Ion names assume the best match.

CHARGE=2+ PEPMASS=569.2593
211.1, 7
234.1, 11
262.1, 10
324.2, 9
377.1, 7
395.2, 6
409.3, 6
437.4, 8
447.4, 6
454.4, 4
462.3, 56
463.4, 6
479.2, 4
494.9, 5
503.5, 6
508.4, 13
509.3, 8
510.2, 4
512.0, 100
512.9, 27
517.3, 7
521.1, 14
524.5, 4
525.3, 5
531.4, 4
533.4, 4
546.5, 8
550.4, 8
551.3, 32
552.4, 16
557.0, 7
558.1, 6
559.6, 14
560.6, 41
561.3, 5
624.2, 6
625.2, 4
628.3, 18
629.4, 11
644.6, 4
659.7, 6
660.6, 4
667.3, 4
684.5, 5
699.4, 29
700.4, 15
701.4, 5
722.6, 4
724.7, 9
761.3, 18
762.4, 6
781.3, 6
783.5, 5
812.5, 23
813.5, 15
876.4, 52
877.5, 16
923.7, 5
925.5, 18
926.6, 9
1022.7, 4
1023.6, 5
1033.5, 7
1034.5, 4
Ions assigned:
y3 447.4
y5 761.3
y6 876.4
y7++ 512.0
b2 262.1
b3 377.1
a2 234.1
parent-H2O++ 560.6
y5 M+1 762.4
y6 M+1 877.5
Peptide: NFDWQNWK
Confidence: favoured
Neutral mass: 1136.504 Da

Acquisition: Conditions of this sample: run type: fraction series; organism: Methanosaeta and Candidatus Velamenicoccus archaeovorus (enrichment culture); material: cells; medium: methanogenic medium with limonene as carbon source; extract: 10 000 S pellet (10kS cells); fraction: gel slice 01. Proteolysis was carried out with trypsin. The instrument was LTQ Orbitrap Velos, and the fragmentation method was CID. The fragment scans are low resolution (about ±0.5 m/z).